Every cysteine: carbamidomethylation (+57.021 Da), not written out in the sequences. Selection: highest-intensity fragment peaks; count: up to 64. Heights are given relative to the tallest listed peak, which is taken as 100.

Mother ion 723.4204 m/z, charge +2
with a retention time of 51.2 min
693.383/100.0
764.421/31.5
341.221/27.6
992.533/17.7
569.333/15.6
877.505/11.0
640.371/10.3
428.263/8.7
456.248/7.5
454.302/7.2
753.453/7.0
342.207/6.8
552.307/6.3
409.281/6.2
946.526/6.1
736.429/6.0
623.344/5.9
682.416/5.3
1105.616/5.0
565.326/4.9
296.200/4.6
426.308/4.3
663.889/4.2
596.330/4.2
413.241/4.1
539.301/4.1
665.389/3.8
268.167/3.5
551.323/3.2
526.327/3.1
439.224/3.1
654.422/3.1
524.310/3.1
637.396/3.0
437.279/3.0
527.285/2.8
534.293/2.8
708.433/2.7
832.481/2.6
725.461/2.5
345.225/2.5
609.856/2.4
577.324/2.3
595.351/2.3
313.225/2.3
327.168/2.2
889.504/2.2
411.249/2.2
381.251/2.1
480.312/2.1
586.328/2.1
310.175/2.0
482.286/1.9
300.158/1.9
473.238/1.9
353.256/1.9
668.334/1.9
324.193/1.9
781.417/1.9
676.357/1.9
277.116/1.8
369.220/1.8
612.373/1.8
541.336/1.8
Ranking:
#1 LNLLDLAPGGHLGR, very strong, 98%
Elemental formula: C64H108N20O18
Calculated mass: 1444.8150 Da
Explained intensity: 72%
Protein: Predicted protein (F2D4A4)
Residues: 239-252
Observed mass: 1444.826 Da
Assignments: y_3 at 345.23, y_4 at 482.29, y_6 at 596.33, y_7 at 693.38, y_8 at 764.42, y_9 at 877.51, y_10 at 992.53, y_11 at 1105.62, y_12 2+ at 609.86, b_3 at 341.22, b_4 at 454.30, b_5 at 569.33, b_6 at 682.42, b_7 at 753.45, y_7-NH3 at 676.36, b_3-NH3 at 324.19, b_4-NH3 at 437.28, b_5-H2O at 551.32, b_5-NH3 at 552.31, b_6-NH3 at 665.39, b_7-NH3 at 736.43, a_3 at 313.23, a_4 at 426.31, a_5 at 541.34, a_6 at 654.42, a_7 at 725.46, int. DLA at 300.16, int. LLD at 342.21, int. LDLA at 413.24, int. NLLD at 456.25

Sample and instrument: The sample derives from Hordeum vulgare. The study characterises the proteome of barley mitotic metaphase chromosomes purified by flow cytometric sorting, testing several nuclease-assisted protein extraction and peptide fractionation protocols. Enrichment of chromosomal proteins was assessed against the original root-tip homogenate and the chromosome-depleted fraction. The sample: strain: Morex. enzyme=trypsin. MS instrument: maXis.